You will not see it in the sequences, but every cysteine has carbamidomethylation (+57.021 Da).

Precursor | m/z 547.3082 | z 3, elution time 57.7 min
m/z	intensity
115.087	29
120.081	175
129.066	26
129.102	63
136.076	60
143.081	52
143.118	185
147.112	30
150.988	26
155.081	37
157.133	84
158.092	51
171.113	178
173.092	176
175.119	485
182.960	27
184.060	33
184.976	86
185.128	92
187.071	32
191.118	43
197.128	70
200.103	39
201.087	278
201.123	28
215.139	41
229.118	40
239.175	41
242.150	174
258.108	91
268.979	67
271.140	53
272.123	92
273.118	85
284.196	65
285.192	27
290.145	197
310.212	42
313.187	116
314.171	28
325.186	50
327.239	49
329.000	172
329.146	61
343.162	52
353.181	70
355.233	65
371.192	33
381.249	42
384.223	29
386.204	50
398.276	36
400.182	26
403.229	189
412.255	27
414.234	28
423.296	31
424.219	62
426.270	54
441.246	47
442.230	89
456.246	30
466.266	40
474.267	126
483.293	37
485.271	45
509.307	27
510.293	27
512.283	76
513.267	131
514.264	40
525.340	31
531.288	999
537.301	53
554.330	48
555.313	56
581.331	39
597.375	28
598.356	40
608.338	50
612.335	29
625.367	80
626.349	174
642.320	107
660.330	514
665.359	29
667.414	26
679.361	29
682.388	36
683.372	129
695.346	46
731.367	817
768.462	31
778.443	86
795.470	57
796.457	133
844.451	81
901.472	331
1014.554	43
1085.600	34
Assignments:
mz,ion
175.12,y1 +R
290.15,y2 +D
403.23,y3 +L
474.27,y4 +A
531.29,y5 +G
660.33,y6 +E
731.37,y7 +A
844.45,y8 +I
901.47,y9 +G
1014.55,y10 +L
1085.60,y11 +A
171.11,b2 +IG
284.20,b3 +I
355.23,b4 +A
426.27,b5 +A
555.31,b6 +Q[Deamidated]
626.35,b7 +A
796.46,b9 +LG
158.09,y1-NH3
273.12,y2-NH3
386.20,y3-NH3
514.26,y5-NH3
642.32,y6-H2O
442.23,y9-H2O++
537.30,b6-H2O
608.34,b7-H2O
778.44,b9-H2O
143.12,a2
327.24,a4
398.28,a5
598.36,a7
768.46,a9
115.09,internal AA-CO
129.07,internal GA
143.08,internal AA
157.13,internal IA-CO
173.09,internal AQ[Deamidated]-CO
185.13,internal IA
187.07,internal EG
201.09,internal AQ[Deamidated]
201.12,internal LD-CO
229.12,internal LD
242.15,internal GIA
258.11,internal AEG
272.12,internal AAQ[Deamidated]
313.19,internal GIAA
314.17,internal Q[Deamidated]AL
329.15,internal AEGA
343.16,internal AAQ[Deamidated]A
371.19,internal Q[Deamidated]ALG
Plausible peptides:
  IGIAAQ[Deamidated]ALGIAEGALDR [70%]
  IGIAAQALGIAEGALDR at M+1 [30%]
A deamidated peptide is hard to tell from a heavier isotope of the unmodified one.
Protein match: Acyl-CoA dehydrogenase, C-terminal domain protein (bcd, C7G575)
Position in protein: 249-265
Neutral mass: 1638.903 Da

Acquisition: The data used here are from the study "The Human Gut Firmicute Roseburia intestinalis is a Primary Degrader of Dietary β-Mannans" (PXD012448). This one is from Roseburia intestinalis L1-82. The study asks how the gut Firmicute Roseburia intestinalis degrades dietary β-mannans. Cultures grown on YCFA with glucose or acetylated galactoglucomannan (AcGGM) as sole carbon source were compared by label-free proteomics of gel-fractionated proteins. Experimental condition: strain: L1-82; genome: PRJNA30005; medium: YCFA with 0.5% glucose; time: mid-exponential phase. Peptides were produced with trypsin as the protease. Mass spectrometer: Q Exactive. Fragmentation method: HCD.